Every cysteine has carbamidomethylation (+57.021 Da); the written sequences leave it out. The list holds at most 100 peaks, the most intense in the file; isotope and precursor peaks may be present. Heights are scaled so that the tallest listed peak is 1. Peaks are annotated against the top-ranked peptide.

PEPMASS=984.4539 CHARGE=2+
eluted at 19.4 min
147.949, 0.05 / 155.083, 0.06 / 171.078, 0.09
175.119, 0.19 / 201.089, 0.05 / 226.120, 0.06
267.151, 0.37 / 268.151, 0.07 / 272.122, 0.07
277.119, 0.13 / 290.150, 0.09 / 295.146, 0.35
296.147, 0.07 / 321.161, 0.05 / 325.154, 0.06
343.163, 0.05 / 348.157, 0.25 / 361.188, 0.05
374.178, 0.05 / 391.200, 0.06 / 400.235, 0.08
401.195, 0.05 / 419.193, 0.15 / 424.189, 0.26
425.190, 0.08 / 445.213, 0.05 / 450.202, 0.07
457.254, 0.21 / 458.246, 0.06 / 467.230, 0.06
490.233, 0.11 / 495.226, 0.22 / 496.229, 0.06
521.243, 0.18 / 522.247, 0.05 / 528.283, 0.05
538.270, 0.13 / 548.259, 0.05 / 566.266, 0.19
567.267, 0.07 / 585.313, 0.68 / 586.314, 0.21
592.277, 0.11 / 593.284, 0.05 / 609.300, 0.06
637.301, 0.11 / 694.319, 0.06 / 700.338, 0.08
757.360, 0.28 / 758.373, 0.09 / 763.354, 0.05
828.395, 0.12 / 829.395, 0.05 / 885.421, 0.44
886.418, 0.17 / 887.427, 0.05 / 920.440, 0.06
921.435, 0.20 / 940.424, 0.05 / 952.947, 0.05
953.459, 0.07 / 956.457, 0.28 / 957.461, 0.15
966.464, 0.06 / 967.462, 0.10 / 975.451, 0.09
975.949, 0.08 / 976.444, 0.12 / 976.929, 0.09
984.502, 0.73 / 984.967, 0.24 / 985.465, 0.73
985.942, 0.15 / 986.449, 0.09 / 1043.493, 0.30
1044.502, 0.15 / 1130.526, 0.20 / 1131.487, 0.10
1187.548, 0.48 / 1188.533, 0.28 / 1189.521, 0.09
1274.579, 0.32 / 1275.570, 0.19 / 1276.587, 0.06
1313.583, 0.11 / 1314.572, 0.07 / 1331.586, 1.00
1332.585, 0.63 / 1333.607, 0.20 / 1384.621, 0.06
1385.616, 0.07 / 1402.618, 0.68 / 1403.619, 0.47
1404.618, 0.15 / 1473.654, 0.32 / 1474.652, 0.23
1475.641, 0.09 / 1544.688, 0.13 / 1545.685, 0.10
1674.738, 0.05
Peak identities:
155.083 → GP internal
175.119 → y1+
201.089 → EA internal
226.120 → PQ internal
267.151 → a2+
268.151 → a2+ isotope
277.119 → FE internal
295.146 → b2+
296.147 → b2+ isotope
343.163 → EAAA internal
348.157 → FEA internal
400.235 → y3+
419.193 → FEAA internal
424.189 → b3+
425.190 → b3+ isotope
457.254 → y4+
467.230 → a4+
495.226 → b4+
496.229 → b4+ isotope
528.283 → y5+
538.270 → a5+
548.259 → b5-H2O+
566.266 → b5+
567.267 → b5+ isotope
585.313 → y6+
586.314 → y6+ isotope
637.301 → b6+
694.319 → b7+
700.338 → y7+
757.360 → y8+
763.354 → b8-H2O+
828.395 → y9+
829.395 → y9+ isotope
885.421 → y10+
886.418 → y10+ isotope
887.427 → y10+ 2nd isotope
956.457 → y11+
957.461 → y11+ isotope
975.451 → prec-H2O++
975.949 → prec-H2O++ isotope
976.444 → prec-H2O++ 2nd isotope
1043.493 → y12+
1044.502 → y12+ isotope
1130.526 → y13+
1187.548 → y14+
1274.579 → y15+
1313.583 → y16-H2O+
1331.586 → y16+
1332.585 → y16+ isotope
1384.621 → y17-H2O+
1385.616 → y17-NH3+
1402.618 → y17+
1403.619 → y17+ isotope
1404.618 → y17+ 2nd isotope
1473.654 → y18+
1474.652 → y18+ isotope
1544.688 → y19+
1545.685 → y19+ isotope
Likeliest peptide: FFEAAAGSGSSAGAGDGAGPQR [99%]
Calculated mass: 1966.8769 Da
Error: +8.3 ppm
Species: Homo sapiens

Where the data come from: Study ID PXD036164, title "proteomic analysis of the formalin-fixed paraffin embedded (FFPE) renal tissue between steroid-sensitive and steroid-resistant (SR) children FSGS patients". Material from Homo sapiens was analysed. Digestion protease: trypsin. Spectra were recorded on Q Exactive HF using HCD fragmentation.